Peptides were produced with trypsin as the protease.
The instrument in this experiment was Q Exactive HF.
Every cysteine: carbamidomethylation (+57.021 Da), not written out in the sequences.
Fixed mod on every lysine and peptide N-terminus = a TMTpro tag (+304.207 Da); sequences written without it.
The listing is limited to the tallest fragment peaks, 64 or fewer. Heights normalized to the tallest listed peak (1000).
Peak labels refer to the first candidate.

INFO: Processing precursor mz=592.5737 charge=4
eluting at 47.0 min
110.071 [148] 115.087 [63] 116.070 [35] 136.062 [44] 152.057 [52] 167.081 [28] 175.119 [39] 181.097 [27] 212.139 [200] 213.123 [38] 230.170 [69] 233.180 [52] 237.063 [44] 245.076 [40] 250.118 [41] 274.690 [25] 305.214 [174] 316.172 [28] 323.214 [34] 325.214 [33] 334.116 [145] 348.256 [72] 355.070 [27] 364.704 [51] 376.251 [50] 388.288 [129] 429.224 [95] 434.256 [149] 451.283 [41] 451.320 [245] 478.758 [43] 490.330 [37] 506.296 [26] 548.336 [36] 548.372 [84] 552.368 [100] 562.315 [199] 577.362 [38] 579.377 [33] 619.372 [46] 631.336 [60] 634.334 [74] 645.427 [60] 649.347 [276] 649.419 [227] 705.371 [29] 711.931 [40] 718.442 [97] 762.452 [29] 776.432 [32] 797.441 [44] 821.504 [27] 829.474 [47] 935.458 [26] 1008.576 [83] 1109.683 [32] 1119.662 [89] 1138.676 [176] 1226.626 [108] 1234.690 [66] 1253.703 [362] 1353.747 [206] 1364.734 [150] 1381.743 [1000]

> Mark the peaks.
451.320 y1 +K; 552.368 y2 +T; 649.419 y3 +P; 325.214 y3^2; 434.256 b1 +E; 562.315 b2 +Q; 649.347 b3 +S; 776.432 b9^2; 718.442 y4-H3PO4; 711.931 y8-H3PO4^2; 762.452 y9-H3PO4^2; 631.336 b3-H2O; 577.362 int SGK; 305.214 cleaved tag

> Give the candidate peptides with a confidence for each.
  EQSPTSGKQS(+79.97)PTK (98%)

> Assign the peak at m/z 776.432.
The m/z 776.432 peak is b9^2, meaning the first 9 residues (EQSPTSGKQ), charge 2+.

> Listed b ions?
b1, b2, b3 and b9.

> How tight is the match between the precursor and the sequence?
A theoretical m/z of 592.5739 puts the error at -0.3 ppm.